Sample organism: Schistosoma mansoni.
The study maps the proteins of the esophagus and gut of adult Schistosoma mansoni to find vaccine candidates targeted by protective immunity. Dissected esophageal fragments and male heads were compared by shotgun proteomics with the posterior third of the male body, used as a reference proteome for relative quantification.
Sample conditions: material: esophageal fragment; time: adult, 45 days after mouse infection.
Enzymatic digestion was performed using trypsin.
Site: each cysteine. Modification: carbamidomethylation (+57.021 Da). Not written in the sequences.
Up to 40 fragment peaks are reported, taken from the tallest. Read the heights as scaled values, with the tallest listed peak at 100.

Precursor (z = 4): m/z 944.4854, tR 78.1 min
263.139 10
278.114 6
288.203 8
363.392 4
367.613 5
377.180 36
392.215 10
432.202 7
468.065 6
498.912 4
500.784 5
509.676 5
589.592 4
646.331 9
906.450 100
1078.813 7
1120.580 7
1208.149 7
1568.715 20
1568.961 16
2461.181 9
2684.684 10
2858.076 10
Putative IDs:
- VYNLGTGQGYSVLQMIQAMEKASGKTIPYTICPR [60%]
- something else [40%]
Observed mass: 3773.912 Da
Peak assignments:
263.139 10 b2
278.114 6 internal YN
288.203 8 none
363.392 4 none
367.613 5 none
377.180 36 b3
392.215 10 none
432.202 7 y3
468.065 6 none
498.912 4 none
500.784 5 none
509.676 5 none
589.592 4 none
646.331 9 y5
906.450 100 y7
1078.813 7 none
1120.580 7 y9
1208.149 7 none
1568.715 20 none
1568.961 16 none
2461.181 9 none
2684.684 10 none
2858.076 10 none